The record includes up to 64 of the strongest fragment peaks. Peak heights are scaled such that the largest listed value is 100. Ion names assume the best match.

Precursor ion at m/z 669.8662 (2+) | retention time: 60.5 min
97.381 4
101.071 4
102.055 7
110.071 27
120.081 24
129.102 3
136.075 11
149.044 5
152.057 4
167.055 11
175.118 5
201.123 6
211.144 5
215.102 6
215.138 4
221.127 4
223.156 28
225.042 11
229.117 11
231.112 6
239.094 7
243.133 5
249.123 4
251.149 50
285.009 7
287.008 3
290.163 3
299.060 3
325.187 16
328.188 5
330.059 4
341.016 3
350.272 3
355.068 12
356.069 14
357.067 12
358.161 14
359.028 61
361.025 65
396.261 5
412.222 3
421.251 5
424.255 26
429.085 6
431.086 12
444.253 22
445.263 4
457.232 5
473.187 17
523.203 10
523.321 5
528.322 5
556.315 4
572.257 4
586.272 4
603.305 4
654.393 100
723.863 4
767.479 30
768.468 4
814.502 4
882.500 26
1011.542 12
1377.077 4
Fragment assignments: y1 +R at 175.118; y4 +PAT at 444.253; y6 +PL at 654.393; y7 +L at 767.479; y8 +D at 882.500; y9 +E at 1011.542; b2 +VD at 215.102; b3 +L at 328.188; b4 +E at 457.232; b5 +D at 572.257; internal DLE at 358.161; internal DLED at 473.187; immonium E at 102.055
Sequence: VDLEDLPLPATR (0.99)
Precursor error: -0.9 ppm | Explained intensity: 32% | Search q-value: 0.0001 | Protein match: Putative ATP-dependent RNA helicase YLR419W (YLR419W, Q06698) | Protein's organism: Saccharomyces cerevisiae | Measured neutral mass: 1337.718 Da | Stretches of unproven order: V1-D2, P7-L8, P9-T11

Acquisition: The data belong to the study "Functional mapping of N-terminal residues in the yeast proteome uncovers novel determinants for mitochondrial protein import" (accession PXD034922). The sample was sourced from Saccharomyces cerevisiae. The sample: strain: BY4741; material: cells; genotype: ARD1-protein A tagged; treatment: bait Ard1p (NatA); extract: IgG affinity purification of translating ribosomes (sel-TRAP). The proteins had been digested by trypsin. Measured on Q Exactive (HCD).